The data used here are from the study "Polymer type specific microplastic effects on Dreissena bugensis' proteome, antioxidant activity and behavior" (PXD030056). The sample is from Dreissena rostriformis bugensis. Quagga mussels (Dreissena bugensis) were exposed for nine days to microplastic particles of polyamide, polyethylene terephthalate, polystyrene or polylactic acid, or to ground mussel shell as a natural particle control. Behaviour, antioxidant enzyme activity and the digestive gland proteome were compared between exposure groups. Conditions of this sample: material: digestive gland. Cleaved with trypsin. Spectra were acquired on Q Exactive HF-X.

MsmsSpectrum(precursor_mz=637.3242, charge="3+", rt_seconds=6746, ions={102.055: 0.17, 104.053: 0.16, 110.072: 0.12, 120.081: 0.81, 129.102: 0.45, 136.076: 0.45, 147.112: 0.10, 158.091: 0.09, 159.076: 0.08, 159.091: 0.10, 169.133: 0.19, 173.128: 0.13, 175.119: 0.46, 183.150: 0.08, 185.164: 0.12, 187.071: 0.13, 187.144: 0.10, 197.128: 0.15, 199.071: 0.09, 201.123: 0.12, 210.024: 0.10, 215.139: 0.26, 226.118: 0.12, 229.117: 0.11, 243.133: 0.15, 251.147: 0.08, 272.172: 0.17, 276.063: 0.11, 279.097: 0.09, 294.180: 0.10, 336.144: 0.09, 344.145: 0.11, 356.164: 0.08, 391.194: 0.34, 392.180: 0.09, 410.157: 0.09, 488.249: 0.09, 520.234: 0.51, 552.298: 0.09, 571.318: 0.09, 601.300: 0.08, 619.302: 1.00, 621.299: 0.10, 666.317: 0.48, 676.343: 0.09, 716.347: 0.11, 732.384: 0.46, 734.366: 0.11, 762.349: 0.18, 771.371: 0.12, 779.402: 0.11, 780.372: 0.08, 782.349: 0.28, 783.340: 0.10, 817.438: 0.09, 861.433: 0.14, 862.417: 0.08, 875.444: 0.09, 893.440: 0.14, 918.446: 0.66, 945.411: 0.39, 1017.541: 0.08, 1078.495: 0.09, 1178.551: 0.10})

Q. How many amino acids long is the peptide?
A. It has 16 residues.

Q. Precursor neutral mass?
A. In daltons, 1908.951, from (m/z − 1.00728) × 3.

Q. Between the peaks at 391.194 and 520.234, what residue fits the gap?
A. The gap amounts to 129.040; the matching residue is glutamate (E) at residue mass 129.043.

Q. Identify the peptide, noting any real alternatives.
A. ELMKDYLVGEIVESER
Estimated confidence: confident

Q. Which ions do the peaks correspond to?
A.
- 102.055: a1
- 104.053: M immonium
- 136.076: Y immonium
- 158.091: y1-NH3
- 159.076: int GE-CO
- 175.119: y1
- 187.071: int GE
- 201.123: int VE-CO
- 215.139: a2
- 229.117: int VE
- 243.133: b2
- 279.097: int DY
- 356.164: b3-H2O
- 391.194: y3
- 392.180: int DYL
- 488.249: b8-NH3++
- 520.234: y4
- 601.300: y5-H2O
- 619.302: y5
- 732.384: y6
- 762.349: b6-H2O
- 780.372: b6
- 861.433: y7
- 875.444: b7-H2O
- 893.440: b7
- 918.446: y8

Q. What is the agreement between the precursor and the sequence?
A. The deviation from the calculated m/z of 637.3240 is +0.3 ppm.